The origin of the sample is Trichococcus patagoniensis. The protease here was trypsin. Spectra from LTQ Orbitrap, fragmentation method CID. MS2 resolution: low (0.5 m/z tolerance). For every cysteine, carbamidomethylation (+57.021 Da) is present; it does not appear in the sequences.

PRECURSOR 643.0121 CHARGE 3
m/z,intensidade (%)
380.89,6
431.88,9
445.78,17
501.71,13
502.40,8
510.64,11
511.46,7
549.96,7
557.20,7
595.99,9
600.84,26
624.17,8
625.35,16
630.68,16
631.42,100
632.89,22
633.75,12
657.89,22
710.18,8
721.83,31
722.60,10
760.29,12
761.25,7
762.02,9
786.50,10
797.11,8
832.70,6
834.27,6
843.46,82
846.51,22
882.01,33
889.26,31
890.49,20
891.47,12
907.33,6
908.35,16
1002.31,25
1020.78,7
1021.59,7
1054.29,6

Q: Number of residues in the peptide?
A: Length: 17 residues.

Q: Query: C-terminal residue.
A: Lysine, K.

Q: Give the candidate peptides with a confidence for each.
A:
  QINEKNPTLEDKEAVAK (confident)

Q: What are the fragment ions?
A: 760.29: y7 | 889.26: y8 | 1002.31: y9 | 501.71: y9²⁺ | 600.84: y11²⁺ | 657.89: y12²⁺ | 721.83: y13²⁺ | 786.50: y14²⁺ | 843.46: y15²⁺ | 834.27: y15-H2O²⁺ | 710.18: b6-NH3 | 907.33: b8-H2O | 510.64: b9-H2O²⁺ | 632.89: b11-H2O²⁺ | 846.51: b15-H2O²⁺ | 882.01: b16-H2O²⁺

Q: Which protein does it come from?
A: Arginine--tRNA ligase (argS, A0A2T5IM40), residues 396 to 412.

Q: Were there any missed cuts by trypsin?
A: The enzyme failed to cut after K5 and K12, giving a count of 2.